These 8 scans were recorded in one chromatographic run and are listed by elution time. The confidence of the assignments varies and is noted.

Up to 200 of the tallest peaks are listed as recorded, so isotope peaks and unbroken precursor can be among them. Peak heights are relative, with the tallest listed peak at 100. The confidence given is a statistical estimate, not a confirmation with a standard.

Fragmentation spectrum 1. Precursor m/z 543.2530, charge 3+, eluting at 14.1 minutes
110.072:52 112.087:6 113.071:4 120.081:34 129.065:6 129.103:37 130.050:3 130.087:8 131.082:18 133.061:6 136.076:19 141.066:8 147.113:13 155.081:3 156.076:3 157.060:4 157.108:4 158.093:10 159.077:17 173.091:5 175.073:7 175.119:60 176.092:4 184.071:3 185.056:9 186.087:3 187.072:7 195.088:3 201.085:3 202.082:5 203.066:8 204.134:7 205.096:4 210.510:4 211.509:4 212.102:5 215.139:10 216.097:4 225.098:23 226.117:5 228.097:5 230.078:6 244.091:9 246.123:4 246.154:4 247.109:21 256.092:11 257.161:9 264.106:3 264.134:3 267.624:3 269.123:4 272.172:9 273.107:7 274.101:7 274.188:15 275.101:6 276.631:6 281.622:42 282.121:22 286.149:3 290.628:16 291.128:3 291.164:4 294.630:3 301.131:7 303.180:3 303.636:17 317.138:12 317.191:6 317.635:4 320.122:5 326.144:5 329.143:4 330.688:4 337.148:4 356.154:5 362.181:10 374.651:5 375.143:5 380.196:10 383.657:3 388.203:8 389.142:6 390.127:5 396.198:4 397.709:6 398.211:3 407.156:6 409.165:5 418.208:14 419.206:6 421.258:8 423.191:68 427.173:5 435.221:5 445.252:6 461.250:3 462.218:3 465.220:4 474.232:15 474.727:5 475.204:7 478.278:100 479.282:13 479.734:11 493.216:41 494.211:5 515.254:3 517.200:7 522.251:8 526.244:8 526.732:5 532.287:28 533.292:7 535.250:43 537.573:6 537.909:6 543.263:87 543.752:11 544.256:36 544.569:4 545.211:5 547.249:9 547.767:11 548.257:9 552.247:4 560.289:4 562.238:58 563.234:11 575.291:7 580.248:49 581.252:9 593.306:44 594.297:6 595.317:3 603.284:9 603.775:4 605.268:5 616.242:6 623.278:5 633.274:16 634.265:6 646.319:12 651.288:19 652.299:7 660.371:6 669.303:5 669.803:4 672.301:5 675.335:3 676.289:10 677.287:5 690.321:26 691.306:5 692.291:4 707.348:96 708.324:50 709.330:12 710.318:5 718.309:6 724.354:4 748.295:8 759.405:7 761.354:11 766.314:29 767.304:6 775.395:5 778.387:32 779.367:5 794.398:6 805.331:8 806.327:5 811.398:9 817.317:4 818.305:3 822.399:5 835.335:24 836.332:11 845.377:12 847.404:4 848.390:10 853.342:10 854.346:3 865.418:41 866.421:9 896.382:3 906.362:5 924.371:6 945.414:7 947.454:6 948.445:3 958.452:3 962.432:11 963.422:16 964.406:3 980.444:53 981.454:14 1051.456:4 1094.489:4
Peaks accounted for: no ion series assigned
Top hit: unknown
Neutral mass: 1626.737 Da

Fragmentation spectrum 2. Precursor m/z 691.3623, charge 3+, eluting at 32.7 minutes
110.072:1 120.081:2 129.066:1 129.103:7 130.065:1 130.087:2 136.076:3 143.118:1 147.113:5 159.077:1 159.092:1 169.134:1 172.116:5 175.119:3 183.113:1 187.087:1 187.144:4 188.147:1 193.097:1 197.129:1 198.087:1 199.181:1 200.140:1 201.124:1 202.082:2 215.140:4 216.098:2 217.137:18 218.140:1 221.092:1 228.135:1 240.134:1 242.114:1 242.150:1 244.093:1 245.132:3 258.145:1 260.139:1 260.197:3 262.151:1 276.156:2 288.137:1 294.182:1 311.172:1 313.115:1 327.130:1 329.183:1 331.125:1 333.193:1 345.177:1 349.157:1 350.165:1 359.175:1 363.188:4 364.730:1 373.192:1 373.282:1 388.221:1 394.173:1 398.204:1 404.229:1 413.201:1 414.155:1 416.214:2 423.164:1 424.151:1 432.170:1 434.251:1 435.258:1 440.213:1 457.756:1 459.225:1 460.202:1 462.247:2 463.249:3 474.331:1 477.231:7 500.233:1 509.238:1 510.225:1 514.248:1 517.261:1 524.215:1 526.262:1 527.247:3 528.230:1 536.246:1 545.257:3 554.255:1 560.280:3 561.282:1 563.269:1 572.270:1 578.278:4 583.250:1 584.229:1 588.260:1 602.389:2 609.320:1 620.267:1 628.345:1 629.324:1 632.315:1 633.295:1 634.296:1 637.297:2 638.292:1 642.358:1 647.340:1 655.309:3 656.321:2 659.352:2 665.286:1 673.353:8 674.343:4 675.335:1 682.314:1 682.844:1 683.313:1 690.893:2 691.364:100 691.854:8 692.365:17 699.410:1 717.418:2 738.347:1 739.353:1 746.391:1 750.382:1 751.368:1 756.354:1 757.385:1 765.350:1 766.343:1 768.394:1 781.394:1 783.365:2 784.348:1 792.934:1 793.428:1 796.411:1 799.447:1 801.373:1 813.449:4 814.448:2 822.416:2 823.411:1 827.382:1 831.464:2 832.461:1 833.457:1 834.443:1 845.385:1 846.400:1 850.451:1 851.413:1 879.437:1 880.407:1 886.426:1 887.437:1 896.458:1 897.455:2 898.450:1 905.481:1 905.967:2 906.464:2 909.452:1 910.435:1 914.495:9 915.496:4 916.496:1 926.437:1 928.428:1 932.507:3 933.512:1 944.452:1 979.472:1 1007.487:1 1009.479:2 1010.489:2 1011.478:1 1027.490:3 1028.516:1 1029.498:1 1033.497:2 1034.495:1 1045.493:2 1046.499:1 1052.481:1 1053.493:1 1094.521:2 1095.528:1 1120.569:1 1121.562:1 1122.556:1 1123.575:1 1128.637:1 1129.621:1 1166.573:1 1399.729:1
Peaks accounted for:
129.103  y_1-H2O
130.087  y_1-NH3
147.113  y_1
187.144  y_3^2
217.137  a_2
218.140  a_2+i
244.093  internal-DGA
245.132  b_2
260.197  y_2
311.172  internal-ITN-H2O
313.115  internal-TND-H2O
329.183  internal-ITN
331.125  internal-TND
373.192  b_3
373.282  y_3
457.756  y_9-H2O^2
474.331  y_4
514.248  b_10^2
602.389  y_6
691.364  prec^3
699.410  y_7-H2O
717.418  y_7
792.934  y_16^2
813.449  y_8-H2O
814.448  y_8-H2O+i
827.382  b_8-H2O
831.464  y_8
832.461  y_8+i
833.457  y_8+2i
845.385  b_8
850.451  y_17^2
905.481  y_18-H2O^2
905.967  y_18-NH3^2
906.464  y_18-NH3^2+i
914.495  y_9-H2O
915.496  y_9-H2O+i
916.496  y_9-H2O+2i
926.437  b_9-H2O
932.507  y_9
933.512  y_9+i
944.452  b_9
1009.479  b_10-H2O
1027.490  b_10
1122.556  b_11-H2O
1128.637  y_11
Top hit: MIQDGKGDVT(-18.01)ITNDGATILK
Conf.: toss-up
Other candidates: MIQDGKGDVTITND(-18.01)GATILK - long shot; MIQDGKGDVTIT(-18.01)NDGATILK - long shot
From protein: T-complex protein 1 subunit delta (CCT4, P50991); Residues: 60-79; Taxon: Homo sapiens; Neutral mass: 2071.065 Da

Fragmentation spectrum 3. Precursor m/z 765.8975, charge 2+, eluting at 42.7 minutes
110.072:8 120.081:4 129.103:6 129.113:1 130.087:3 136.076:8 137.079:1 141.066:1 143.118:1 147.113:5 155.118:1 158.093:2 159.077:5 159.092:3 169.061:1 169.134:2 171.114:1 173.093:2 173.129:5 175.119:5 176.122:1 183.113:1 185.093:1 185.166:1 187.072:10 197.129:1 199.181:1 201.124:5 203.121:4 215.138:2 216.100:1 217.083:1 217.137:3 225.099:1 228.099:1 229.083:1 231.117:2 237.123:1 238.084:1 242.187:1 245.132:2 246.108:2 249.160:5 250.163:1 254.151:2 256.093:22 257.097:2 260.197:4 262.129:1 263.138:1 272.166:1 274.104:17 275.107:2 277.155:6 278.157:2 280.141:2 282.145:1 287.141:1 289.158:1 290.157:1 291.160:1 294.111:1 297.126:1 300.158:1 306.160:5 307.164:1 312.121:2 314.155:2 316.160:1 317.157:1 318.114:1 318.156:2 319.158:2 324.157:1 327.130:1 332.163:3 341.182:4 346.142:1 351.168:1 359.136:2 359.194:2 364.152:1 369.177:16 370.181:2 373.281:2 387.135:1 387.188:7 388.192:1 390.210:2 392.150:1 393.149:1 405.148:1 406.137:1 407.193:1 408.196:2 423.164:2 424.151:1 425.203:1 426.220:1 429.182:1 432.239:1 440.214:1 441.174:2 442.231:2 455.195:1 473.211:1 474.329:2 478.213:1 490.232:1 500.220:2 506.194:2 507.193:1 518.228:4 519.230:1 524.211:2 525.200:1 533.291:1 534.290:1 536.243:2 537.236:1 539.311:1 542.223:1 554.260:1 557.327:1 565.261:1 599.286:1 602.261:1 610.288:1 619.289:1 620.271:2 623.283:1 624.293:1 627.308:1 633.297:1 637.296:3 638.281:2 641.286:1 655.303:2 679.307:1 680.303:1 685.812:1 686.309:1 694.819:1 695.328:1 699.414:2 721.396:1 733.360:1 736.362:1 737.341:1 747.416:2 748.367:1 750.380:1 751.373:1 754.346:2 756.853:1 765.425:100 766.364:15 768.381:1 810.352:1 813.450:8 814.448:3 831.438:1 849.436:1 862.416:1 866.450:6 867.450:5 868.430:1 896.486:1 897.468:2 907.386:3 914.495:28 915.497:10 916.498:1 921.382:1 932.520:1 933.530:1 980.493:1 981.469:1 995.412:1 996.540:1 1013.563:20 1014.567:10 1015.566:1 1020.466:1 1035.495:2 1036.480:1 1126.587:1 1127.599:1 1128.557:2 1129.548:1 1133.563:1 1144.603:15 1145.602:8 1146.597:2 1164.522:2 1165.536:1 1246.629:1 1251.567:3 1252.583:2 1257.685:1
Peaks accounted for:
129.103  y_1-H2O
130.087  y_1-NH3
147.113  y_1
159.077  a_2
169.061  b_2-H2O
173.093  internal-AT
173.129  internal-SL-CO
183.113  internal-SL-H2O
187.072  b_2
197.129  internal-TI-H2O
201.124  internal-SL
203.121  internal-MV-CO
215.138  internal-TI
216.100  internal-TN
217.137  internal-LM-CO
231.117  internal-MV
242.187  y_2-H2O
245.132  internal-LM
246.108  a_3
256.093  b_3-H2O
257.097  b_3-H2O+i
260.197  y_2
274.104  b_3
275.107  b_3+i
314.155  internal-SLM-H2O
327.130  internal-D(-18.01)GAT
332.163  internal-SLM
359.194  a_4
369.177  b_4-H2O
370.181  b_4-H2O+i
373.281  y_3
387.188  b_4
388.192  b_4+i
474.329  y_4
490.232  a_5
500.220  b_5-H2O
518.228  b_5
519.230  b_5+i
599.286  b_6-H2O
813.450  y_8
814.448  y_8+i
896.486  y_9-H2O
897.468  y_9-NH3
914.495  y_9
915.497  y_9+i
916.498  y_9+2i
996.540  y_10-NH3
1013.563  y_10
1014.567  y_10+i
1015.566  y_10+2i
1126.587  y_11-H2O
1127.599  y_11-H2O+i
1144.603  y_11
1145.602  y_11+i
1146.597  y_11+2i
1257.685  y_12
Top hit: DASLMVTND(-18.01)GATILK
Conf.: likely
Neutral mass: 1529.780 Da

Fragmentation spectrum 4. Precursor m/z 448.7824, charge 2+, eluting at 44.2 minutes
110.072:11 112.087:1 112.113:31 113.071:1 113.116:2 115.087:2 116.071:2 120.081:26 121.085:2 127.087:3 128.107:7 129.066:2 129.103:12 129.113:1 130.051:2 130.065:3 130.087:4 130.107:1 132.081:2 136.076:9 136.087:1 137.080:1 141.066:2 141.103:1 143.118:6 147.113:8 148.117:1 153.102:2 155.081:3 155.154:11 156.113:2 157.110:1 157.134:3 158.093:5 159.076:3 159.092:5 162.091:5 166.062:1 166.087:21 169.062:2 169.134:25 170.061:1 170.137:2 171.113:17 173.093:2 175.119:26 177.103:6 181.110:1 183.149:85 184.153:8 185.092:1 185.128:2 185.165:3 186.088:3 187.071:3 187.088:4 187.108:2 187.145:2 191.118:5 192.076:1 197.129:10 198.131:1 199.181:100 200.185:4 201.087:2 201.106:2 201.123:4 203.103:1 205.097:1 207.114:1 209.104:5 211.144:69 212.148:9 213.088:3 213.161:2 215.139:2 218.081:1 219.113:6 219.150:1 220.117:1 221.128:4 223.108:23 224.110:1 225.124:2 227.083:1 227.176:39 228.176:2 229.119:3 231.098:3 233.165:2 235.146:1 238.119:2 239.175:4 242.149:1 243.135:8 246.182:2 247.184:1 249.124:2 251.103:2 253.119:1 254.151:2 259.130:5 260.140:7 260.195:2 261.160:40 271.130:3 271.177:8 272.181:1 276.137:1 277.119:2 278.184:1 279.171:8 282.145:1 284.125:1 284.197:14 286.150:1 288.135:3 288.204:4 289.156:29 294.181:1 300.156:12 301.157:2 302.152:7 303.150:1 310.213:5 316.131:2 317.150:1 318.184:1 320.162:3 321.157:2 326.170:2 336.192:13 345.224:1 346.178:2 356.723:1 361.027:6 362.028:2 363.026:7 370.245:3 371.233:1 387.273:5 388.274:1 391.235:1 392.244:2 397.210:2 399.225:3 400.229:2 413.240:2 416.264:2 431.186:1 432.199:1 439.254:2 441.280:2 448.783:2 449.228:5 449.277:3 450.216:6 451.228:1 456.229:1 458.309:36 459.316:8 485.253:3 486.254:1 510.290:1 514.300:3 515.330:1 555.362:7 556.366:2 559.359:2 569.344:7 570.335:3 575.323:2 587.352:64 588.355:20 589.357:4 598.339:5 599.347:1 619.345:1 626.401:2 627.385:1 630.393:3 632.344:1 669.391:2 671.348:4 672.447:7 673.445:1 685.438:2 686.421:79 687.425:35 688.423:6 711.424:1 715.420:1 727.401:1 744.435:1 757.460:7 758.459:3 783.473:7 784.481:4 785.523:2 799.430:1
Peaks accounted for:
112.087  imm R-NH3
112.113  a_1
113.116  a_1+i
129.113  imm R
143.118  internal-AV-CO
157.110  y_1-H2O
158.093  y_1-NH3
171.113  internal-AV
173.093  internal-EA-CO
175.119  y_1
183.149  a_2
184.153  a_2+i
185.165  internal-VL-CO
201.087  internal-EA
201.123  internal-VE-CO
211.144  b_2
212.148  b_2+i
213.161  internal-VL
229.119  internal-VE
271.177  y_2-NH3
272.181  y_2-NH3+i
282.145  internal-AVE-H2O
284.197  internal-AVL
288.204  y_2
294.181  y_5^2
300.156  internal-AVE
301.157  internal-AVE+i
310.213  b_3
370.245  y_3-NH3
387.273  y_3
388.274  y_3+i
399.225  internal-VEAV
413.240  internal-EAVL
439.254  b_4
441.280  y_4-NH3
448.783  prec^2
458.309  y_4
459.316  y_4+i
510.290  b_5
569.344  y_5-H2O
587.352  y_5
588.355  y_5+i
589.357  y_5+2i
669.391  y_6-NH3
686.421  y_6
687.425  y_6+i
688.423  y_6+2i
757.460  y_7
758.459  y_7+i
Top hit: (+26.02)-LAVEAVLR
Conf.: very likely
Monoisotopic mass: 895.5491 Da; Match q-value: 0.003; From protein: T-complex protein 1 subunit beta (CCT2, P78371); Residues: 182-189; Taxon: Homo sapiens; Neutral mass: 895.550 Da

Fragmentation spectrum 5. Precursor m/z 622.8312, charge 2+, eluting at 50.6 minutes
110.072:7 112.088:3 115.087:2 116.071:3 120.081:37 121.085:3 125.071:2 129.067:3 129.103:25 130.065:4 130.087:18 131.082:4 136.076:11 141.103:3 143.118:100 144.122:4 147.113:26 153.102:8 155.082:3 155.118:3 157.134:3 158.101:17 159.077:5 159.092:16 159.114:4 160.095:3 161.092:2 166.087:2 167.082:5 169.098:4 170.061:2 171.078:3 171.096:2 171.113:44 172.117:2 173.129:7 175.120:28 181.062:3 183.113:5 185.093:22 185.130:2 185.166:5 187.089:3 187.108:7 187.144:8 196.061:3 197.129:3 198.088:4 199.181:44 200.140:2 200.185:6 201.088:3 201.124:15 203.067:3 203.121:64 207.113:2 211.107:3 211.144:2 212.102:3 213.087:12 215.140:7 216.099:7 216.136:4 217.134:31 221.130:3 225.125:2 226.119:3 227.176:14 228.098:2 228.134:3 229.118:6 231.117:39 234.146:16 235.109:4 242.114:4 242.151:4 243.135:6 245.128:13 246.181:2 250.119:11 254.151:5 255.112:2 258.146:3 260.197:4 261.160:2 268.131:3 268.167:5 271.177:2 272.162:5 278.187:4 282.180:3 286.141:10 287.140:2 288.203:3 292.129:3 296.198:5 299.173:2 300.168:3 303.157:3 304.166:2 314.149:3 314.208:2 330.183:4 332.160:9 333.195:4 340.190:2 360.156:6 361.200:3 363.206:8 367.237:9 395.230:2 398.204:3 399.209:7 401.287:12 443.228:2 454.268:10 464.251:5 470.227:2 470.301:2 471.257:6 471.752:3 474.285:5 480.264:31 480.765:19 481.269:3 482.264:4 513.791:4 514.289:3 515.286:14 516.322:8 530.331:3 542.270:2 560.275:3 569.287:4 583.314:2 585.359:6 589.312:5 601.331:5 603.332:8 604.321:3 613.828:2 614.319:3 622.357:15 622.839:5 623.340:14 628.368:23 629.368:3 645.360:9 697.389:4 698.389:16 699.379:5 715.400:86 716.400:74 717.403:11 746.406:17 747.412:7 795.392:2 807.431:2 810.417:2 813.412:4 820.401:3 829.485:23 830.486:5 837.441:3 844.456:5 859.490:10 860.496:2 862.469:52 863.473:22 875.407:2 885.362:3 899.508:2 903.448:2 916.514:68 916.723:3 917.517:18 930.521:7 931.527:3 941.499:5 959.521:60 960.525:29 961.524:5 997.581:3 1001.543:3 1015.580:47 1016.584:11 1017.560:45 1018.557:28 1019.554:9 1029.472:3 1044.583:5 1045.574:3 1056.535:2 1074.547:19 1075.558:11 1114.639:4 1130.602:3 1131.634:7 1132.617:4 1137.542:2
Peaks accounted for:
120.081  imm F
121.085  imm F+i
129.103  y_1-H2O
130.087  y_1-NH3
143.118  a_2
144.122  a_2+i
147.113  y_1
153.102  b_2-H2O
171.113  b_2
172.117  b_2+i
216.136  y_2-H2O
234.146  y_2
254.151  internal-ALS-H2O
258.146  a_3
268.131  b_3-H2O
272.162  internal-ALS
286.141  b_3
314.149  internal-PFS-H2O
332.160  internal-PFS
360.156  internal-DPF
395.230  internal-LD(-18.01)AL
471.257  y_9-H2O^2
471.752  y_9-NH3^2
480.264  y_9^2
480.765  y_9^2+i
481.269  y_9^2+2i
515.286  y_5
613.828  prec-H2O^2
614.319  prec-NH3^2
628.368  y_6
629.368  y_6+i
697.389  y_7-H2O
715.400  y_7
716.400  y_7+i
717.403  y_7+2i
844.456  y_8-H2O
862.469  y_8
863.473  y_8+i
959.521  y_9
960.525  y_9+i
961.524  y_9+2i
1056.535  y_10-H2O
1074.547  y_10
1075.558  y_10+i
Top hit: GIDPFSLD(-18.01)ALSK
Conf.: very likely
Monoisotopic mass: 1243.6449 Da; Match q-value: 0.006; From protein: T-complex protein 1 subunit zeta (CCT6A, P40227); Residues: 296-307; Taxon: Homo sapiens; Neutral mass: 1243.648 Da

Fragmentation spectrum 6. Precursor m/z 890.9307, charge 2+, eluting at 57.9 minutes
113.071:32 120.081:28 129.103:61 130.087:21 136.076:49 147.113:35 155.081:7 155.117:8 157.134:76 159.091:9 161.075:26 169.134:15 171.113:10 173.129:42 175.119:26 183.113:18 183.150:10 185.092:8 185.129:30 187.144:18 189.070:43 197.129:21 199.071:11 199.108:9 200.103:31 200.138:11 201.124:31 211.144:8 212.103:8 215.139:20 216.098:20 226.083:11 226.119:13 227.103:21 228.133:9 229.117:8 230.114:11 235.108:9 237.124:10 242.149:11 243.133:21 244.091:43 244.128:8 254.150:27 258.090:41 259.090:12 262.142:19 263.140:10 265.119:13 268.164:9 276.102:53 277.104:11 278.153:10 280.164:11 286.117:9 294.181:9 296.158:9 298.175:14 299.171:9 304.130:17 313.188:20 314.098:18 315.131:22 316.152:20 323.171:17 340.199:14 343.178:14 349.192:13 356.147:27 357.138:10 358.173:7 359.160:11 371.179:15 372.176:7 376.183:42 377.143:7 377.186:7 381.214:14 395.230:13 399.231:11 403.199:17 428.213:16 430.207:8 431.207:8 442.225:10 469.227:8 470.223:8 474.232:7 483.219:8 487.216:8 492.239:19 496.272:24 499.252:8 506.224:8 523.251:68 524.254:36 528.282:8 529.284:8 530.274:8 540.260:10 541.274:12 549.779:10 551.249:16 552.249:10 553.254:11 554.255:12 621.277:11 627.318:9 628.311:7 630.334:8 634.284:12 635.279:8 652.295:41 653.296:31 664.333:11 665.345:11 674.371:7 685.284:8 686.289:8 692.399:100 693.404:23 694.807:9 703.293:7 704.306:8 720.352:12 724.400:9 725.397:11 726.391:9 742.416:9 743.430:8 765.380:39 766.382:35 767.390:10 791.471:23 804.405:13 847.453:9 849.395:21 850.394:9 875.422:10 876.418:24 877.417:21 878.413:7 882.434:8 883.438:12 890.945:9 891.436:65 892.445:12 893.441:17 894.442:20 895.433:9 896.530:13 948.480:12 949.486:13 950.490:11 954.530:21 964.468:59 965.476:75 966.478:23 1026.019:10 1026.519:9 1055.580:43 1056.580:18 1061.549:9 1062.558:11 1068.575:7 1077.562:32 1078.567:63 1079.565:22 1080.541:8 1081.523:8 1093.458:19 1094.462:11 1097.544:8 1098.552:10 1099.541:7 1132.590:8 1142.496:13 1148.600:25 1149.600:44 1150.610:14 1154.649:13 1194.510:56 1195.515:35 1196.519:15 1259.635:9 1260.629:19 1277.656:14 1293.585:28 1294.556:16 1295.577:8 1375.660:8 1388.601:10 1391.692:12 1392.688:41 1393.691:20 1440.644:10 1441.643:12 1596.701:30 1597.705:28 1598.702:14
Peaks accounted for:
120.081  imm F
129.103  y_1-H2O
130.087  y_1-NH3
147.113  y_1
161.075  a_2
189.070  b_2
244.128  y_2-H2O
258.090  b_3-H2O
262.142  y_2
276.102  b_3
277.104  b_3+i
313.188  internal-LAQ
316.152  internal-SID
358.173  y_3-H2O
359.160  y_3-NH3
371.179  b_4-H2O
376.183  y_3
377.186  y_3+i
474.232  y_8-NH3^2
506.224  y_4-NH3
523.251  y_4
524.254  y_4+i
530.274  y_9-H2O^2
634.284  y_5-H2O
652.295  y_5
653.296  y_5+i
686.289  b_7-H2O
765.380  y_6
766.382  y_6+i
767.390  y_6+2i
875.422  y_7-H2O
876.418  y_7-NH3
877.417  y_7-NH3+i
878.413  y_7-NH3+2i
893.441  y_7
964.468  y_8
1077.562  y_9
1148.600  y_10
1259.635  y_11-H2O
Top hit: GMSIDQ(+0.98)ALAQLEFNDK
Conf.: likely
Other candidates: GMSIDQALAQLEFNDK selected as M+1 - long shot
From protein: Large ribosomal subunit protein uL22m (MRPL22, Q9NWU5); Residues: 90-105; Taxon: Homo sapiens; Neutral mass: 1779.847 Da

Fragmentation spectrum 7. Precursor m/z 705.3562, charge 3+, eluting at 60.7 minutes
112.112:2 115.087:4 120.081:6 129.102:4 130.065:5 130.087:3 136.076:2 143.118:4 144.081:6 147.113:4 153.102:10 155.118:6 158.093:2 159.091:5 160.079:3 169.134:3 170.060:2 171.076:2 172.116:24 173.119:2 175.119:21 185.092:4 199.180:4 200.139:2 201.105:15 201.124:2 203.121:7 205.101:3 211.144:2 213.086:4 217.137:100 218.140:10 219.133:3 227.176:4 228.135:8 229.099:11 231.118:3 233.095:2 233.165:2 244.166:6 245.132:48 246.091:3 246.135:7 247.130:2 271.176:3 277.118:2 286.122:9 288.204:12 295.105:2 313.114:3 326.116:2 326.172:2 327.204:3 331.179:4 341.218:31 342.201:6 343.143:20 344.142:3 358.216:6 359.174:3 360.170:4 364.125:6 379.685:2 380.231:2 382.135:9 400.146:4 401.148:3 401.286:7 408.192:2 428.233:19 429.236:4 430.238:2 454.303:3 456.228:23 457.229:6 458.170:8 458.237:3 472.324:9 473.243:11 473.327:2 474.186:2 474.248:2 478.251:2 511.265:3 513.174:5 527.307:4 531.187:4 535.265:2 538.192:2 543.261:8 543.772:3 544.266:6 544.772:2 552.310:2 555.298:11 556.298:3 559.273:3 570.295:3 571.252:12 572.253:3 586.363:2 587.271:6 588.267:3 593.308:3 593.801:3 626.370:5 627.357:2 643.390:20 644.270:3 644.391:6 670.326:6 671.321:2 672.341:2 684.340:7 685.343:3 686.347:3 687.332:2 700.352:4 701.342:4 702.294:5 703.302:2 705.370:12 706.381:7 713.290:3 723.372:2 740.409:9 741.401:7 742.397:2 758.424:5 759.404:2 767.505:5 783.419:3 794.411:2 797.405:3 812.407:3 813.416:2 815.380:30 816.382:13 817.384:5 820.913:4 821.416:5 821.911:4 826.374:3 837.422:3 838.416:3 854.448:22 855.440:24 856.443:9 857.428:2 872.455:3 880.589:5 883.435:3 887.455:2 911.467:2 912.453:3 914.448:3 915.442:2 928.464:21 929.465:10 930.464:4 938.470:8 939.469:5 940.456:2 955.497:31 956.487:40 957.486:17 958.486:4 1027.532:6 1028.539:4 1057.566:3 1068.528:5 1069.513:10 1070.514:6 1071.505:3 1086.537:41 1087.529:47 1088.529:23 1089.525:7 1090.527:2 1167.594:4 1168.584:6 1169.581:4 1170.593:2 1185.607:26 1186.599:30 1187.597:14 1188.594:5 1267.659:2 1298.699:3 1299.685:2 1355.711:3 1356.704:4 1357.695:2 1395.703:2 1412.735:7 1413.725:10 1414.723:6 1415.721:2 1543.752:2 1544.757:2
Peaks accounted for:
158.093  y_1-NH3
175.119  y_1
185.092  internal-DP-CO
199.180  internal-LL-CO
201.105  internal-PM-CO
203.121  internal-VM-CO
205.101  internal-MT-CO
213.086  internal-DP
217.137  a_2
218.140  a_2+i
227.176  internal-LL
228.135  internal-GGI
229.099  internal-PM
231.118  internal-VM
233.095  internal-MT
245.132  b_2
246.091  internal-MGG
246.135  b_2+i
271.176  y_2-NH3
286.122  internal-PMG
288.204  y_2
326.172  internal-LDP
327.204  internal-GGIV
342.201  internal-LLD
343.143  internal-PMGG
358.216  b_3
359.174  internal-MGGI
401.148  internal-DPMG
401.286  y_3
456.228  internal-PMGGI
457.229  internal-PMGGI+i
458.237  internal-PMGGI+2i
472.324  y_4
473.243  b_4
473.327  y_4+i
474.248  b_4+i
535.265  y_10-H2O^2
555.298  internal-PMGGIV
556.298  internal-PMGGIV+i
570.295  b_5
586.363  y_5
593.801  y_11^2
626.370  y_6-NH3
643.390  y_6
644.391  y_6+i
670.326  y_13-NH3^2
701.342  b_6
740.409  y_7-H2O
741.401  y_7-NH3
758.424  y_7
812.407  y_16-H2O^2
815.380  b_8
816.382  b_8+i
817.384  b_8+2i
821.416  y_16^2
821.911  y_16^2+i
837.422  y_8-H2O
855.440  y_8
856.443  y_8+i
928.464  b_9
929.465  b_9+i
930.464  b_9+2i
938.470  y_9-H2O
939.469  y_9-H2O+i
956.487  y_9
957.486  y_9+i
958.486  y_9+2i
1027.532  b_10
1028.539  b_10+i
1069.513  y_10-H2O
1070.514  y_10-H2O+i
1087.529  y_10
1088.529  y_10+i
1089.525  y_10+2i
1090.527  y_10+3i
1168.584  y_11-H2O
1169.581  y_11-H2O+i
1170.593  y_11-H2O+2i
1186.599  y_11
1187.597  y_11+i
1188.594  y_11+2i
1299.685  y_12
1356.704  y_13
1357.695  y_13+i
1395.703  y_14-H2O
1413.725  y_14
1414.723  y_14+i
1415.721  y_14+2i
Top hit: MLLDPMGGIVMTN(-17.03)DGNAILR
Conf.: likely
Neutral mass: 2113.047 Da

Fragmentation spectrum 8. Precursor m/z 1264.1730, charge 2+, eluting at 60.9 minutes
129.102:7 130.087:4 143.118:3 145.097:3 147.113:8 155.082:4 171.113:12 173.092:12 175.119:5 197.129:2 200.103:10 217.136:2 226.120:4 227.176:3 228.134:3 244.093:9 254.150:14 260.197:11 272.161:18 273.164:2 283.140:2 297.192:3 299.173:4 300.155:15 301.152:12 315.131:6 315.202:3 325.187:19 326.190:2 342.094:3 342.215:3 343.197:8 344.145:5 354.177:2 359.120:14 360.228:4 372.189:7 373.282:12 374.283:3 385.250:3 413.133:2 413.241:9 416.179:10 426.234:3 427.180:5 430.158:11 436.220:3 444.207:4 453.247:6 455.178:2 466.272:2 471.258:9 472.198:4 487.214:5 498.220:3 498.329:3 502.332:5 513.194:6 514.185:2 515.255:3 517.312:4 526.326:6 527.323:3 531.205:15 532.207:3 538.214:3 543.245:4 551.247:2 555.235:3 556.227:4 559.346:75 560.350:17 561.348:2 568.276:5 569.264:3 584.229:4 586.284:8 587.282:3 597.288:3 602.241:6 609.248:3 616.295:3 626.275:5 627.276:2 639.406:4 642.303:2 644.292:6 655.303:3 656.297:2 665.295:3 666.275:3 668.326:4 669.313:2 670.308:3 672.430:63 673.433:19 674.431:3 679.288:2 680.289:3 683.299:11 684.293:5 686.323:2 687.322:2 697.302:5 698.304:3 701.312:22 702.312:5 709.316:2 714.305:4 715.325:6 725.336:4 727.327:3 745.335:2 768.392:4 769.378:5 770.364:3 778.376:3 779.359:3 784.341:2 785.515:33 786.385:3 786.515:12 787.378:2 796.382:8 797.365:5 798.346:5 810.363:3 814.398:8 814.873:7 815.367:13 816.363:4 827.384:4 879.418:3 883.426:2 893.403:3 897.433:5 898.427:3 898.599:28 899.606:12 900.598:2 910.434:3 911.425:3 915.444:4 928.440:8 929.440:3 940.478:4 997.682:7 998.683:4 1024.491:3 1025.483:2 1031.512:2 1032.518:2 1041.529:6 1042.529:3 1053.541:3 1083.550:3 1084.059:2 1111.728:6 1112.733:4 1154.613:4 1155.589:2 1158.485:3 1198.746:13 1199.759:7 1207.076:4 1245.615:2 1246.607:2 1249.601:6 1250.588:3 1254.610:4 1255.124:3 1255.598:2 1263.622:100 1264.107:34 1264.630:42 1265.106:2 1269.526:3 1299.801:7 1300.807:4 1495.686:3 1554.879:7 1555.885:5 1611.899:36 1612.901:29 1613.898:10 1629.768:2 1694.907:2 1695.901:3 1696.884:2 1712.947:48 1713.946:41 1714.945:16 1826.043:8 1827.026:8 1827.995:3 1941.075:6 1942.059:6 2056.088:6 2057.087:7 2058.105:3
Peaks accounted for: no ion series assigned
Top hit: unidentified
Neutral mass: 2526.331 Da

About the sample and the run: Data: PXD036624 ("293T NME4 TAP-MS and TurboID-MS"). Origin (species): Homo sapiens. Conditions of this sample: strain: HEK293T; material: cells; treatment: bait: NME4. Proteins were subjected to digestion with trypsin. Fragmentation was carried out by HCD, with Q Exactive HF as the instrument.